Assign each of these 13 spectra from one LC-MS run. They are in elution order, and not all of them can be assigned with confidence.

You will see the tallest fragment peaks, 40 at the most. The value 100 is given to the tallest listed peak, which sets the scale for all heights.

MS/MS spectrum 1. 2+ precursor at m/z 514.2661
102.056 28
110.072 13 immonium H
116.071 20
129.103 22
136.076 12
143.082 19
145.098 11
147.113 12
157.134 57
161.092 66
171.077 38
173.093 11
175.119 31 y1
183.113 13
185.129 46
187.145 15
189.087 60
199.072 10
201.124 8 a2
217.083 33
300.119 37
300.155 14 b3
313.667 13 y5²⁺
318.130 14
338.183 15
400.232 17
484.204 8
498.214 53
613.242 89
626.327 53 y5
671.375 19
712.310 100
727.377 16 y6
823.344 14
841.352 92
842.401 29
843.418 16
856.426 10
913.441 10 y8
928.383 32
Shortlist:
1. LDATWHAGR via the M+1 peak	toss-up, 40%
2. something else	toss-up, 60%

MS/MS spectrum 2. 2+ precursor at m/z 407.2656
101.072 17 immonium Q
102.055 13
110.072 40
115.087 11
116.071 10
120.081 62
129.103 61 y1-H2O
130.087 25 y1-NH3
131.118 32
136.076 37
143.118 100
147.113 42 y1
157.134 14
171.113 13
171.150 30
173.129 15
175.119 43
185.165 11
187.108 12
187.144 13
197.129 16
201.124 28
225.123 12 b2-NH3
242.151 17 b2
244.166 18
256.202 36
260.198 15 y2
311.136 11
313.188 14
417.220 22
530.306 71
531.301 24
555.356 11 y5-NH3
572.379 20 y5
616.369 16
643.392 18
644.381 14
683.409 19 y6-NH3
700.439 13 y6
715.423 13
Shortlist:
1. LQQALIK	very likely, 95%
Elemental formula: C37H68N10O10

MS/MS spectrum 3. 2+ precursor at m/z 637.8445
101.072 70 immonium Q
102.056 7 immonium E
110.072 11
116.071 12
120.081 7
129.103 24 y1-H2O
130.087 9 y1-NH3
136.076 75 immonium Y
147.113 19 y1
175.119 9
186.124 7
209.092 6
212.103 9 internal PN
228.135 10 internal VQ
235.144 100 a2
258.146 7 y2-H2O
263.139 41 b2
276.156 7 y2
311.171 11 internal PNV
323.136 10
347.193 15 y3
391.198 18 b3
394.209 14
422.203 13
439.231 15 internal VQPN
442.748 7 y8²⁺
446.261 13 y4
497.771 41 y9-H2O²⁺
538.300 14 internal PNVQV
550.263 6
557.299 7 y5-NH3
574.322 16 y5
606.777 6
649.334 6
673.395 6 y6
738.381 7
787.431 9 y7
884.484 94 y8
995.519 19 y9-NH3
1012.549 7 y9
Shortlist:
1. YVQPNVQVAEK	near certain, 99%
Elemental formula: C57H91N15O18

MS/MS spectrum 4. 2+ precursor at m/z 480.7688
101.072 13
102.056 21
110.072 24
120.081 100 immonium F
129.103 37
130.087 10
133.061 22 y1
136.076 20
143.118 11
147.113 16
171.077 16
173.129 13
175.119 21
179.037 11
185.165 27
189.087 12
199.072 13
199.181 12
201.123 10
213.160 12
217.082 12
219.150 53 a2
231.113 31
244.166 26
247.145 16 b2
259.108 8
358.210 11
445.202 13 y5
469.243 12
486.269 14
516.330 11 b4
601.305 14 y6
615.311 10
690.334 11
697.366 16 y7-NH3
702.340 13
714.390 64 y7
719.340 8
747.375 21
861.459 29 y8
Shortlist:
1. VFLRPGTGN	near certain, 98%
Elemental formula: C43H69N13O12

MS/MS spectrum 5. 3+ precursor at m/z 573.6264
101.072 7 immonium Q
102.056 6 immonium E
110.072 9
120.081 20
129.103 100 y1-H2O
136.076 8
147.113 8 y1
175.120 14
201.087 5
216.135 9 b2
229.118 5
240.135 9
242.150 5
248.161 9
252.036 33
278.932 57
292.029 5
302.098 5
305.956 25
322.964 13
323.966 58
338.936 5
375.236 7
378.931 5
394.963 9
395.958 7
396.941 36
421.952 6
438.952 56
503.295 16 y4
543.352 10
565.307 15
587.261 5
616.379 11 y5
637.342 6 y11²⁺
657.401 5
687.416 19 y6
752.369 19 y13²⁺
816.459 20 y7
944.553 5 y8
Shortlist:
1. SKDDAEEKEAIQS[+27.9949]LK	toss-up, 40%
2. something else	toss-up, 60%

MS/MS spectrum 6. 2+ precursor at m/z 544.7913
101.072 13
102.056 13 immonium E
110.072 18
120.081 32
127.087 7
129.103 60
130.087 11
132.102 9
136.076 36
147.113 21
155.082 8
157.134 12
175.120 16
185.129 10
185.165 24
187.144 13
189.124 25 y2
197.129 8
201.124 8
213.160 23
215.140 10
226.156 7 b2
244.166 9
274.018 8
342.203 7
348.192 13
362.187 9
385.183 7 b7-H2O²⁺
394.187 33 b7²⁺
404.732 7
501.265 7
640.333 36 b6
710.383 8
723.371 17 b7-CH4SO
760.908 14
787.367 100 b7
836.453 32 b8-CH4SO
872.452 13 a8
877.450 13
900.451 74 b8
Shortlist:
1. KPELDGM[+15.9949]LVA	toss-up, 55%
2. something else	toss-up, 45%

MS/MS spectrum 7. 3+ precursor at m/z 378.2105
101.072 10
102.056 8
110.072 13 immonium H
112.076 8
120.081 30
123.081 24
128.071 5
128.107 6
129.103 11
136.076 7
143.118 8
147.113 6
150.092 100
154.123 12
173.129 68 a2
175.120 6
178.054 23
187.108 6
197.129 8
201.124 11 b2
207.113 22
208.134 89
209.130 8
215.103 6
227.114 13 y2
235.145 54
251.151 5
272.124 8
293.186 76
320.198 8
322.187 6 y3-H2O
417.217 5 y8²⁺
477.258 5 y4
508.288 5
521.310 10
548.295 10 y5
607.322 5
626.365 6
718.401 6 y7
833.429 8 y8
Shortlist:
1. TVVDGIAHIHA	very likely, 95%
Elemental formula: C50H81N15O15

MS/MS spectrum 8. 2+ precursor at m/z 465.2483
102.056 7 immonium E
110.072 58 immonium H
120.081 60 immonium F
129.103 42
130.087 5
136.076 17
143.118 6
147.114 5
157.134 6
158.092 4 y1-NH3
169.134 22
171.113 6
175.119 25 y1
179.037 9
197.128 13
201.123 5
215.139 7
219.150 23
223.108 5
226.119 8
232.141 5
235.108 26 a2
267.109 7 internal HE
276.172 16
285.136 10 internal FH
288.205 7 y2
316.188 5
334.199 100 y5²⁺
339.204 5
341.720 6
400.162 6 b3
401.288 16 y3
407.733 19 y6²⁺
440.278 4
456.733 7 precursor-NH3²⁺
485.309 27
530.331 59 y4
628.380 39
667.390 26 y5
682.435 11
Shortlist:
1. N[+0.9840]FHEILR	near certain, 99%
Elemental formula: C42H64N12O12

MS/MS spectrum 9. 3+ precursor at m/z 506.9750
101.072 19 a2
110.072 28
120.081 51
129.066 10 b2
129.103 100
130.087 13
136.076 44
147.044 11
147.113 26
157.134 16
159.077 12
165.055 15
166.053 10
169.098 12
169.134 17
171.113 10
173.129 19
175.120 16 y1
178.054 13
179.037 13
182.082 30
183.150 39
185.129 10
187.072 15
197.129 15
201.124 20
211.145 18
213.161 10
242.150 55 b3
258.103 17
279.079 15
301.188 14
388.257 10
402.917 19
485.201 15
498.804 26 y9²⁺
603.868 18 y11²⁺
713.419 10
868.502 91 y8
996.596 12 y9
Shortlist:
1. GALAPIKPGNALQLR	likely, 80%
2. something else	long shot, 20%

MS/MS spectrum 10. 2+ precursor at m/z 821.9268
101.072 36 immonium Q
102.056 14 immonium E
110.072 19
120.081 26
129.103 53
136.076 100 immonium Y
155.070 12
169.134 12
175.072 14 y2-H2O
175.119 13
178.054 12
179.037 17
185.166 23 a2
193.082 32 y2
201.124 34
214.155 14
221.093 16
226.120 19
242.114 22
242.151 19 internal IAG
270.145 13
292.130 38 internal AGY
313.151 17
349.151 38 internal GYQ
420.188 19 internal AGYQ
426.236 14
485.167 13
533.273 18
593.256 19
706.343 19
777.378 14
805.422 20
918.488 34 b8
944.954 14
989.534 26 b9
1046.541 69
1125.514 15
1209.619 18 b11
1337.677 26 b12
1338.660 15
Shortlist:
1. VLKDEGYIAGYQISS	near certain, 99%
Elemental formula: C74H115N17O25

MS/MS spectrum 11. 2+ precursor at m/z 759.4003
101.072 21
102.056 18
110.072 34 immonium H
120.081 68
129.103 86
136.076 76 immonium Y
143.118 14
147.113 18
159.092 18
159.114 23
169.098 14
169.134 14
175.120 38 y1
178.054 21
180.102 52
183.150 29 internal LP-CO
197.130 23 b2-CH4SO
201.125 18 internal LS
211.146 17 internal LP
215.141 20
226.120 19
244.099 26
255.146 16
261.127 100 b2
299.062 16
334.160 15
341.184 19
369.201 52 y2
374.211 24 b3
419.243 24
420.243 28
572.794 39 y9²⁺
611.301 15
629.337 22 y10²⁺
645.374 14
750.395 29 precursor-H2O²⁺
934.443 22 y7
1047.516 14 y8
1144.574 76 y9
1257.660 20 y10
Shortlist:
1. LM[+15.9949]LPLSLSYDH[+57.0215]R	likely, 75%
2. something else	long shot, 25%

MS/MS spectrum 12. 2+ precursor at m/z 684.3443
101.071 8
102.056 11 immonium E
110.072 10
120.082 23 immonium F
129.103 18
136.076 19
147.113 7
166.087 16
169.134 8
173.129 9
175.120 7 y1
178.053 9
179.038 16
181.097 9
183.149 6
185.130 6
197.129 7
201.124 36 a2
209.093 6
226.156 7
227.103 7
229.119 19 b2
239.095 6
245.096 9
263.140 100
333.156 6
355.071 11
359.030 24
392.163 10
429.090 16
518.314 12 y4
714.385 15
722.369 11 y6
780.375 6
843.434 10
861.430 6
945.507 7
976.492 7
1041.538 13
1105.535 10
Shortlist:
1. DLESSLGM[+15.9949]PVFR via the M+1 peak	toss-up, 55%
2. something else	toss-up, 45%

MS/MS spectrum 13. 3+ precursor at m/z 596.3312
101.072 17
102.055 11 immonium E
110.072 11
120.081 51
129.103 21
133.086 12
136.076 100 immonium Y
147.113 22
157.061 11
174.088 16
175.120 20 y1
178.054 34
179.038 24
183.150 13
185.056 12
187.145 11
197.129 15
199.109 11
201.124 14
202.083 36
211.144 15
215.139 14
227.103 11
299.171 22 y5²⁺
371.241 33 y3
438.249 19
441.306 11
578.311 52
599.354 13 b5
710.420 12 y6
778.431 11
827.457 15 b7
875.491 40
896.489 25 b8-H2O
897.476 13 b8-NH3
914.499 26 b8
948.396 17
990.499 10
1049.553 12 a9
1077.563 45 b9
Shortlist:
1. KLVET[+27.9949]LDSYIPEPVR	long shot, 25%
2. something else	likely, 75%

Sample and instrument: The protease here was trypsin. Instrument: Q Exactive (fragmentation by HCD).